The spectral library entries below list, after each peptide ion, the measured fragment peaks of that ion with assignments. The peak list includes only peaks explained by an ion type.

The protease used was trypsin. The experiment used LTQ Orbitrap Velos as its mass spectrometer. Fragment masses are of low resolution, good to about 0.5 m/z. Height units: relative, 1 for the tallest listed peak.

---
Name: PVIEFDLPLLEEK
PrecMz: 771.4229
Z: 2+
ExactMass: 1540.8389
mzs: [310.2,405.2,411.3,439.3,440.3,518.3,558.3,586.3,587.3,673.5,683.3,684.4,701.3,702.3,710.5,728.4,729.5,814.4,815.5,841.5,842.5,956.5,957.5,1024.6,1103.5,1104.6,1137.6,1138.6,1214.6,1232.6,1233.6,1266.7,1267.6,1345.7,1346.7]
intensities: [0.152,0.075,0.070,0.276,0.064,0.102,0.095,0.214,0.080,0.127,0.151,0.070,0.399,0.125,0.065,0.892,0.263,0.242,0.118,0.469,0.192,0.760,0.309,0.084,1.000,0.456,0.125,0.092,0.063,0.699,0.382,0.124,0.065,0.809,0.476]
annotation: ["b3","y3","a4","b4","b4+i","y4","a5","b5","b5+i","y11²⁺","b6-H2O","b6-H2O+i","b6","b6+i","y6-H2O","y6","y6+i","b7","b7+i","y7","y7+i","y8","y8+i","b9","y9","y9+i","b10","b10+i","y10-H2O","y10","y10+i","b11","b11+i","y11","y11+i"]
ID confidence: 0.99